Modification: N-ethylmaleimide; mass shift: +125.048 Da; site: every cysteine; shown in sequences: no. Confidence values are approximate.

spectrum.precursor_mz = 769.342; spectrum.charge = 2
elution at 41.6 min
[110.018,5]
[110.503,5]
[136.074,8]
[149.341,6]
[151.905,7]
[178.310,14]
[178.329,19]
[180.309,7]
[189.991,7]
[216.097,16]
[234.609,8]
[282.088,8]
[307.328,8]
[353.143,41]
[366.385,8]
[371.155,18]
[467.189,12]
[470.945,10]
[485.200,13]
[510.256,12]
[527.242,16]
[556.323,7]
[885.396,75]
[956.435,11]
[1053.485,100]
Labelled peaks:
1053.49: y9
885.40: y7
353.14: b4-H2O
371.16: b4
527.24: y9²⁺
216.10: int. TN
485.20: b5
467.19: b5-H2O
510.26: y4
956.44: y8
136.07: immonium Y
Assignment: [-17.0265]-QSATNPAPDYYAEK (very likely)
Elemental formula: C68H96N16O25; Cleavages seen: 5 of 13; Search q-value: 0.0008; Precursor neutral mass: 1536.669 Da; Residues whose order the peaks leave open: Q1-T4, P8-Y10, Y11-K14

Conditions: The study's record names Yarrowia lipolytica and Rhodotorula toruloides. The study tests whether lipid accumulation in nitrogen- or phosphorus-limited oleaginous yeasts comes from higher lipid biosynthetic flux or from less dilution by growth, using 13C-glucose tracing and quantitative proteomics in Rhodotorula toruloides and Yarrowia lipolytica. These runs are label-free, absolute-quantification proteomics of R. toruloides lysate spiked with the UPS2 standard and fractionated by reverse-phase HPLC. The sample: strain: IFO0880; material: cells; method: label-free data-dependent acquisition, Orbitrap Fusion Lumos. Proteolysis: trypsin. Spectra were acquired by HCD fragmentation.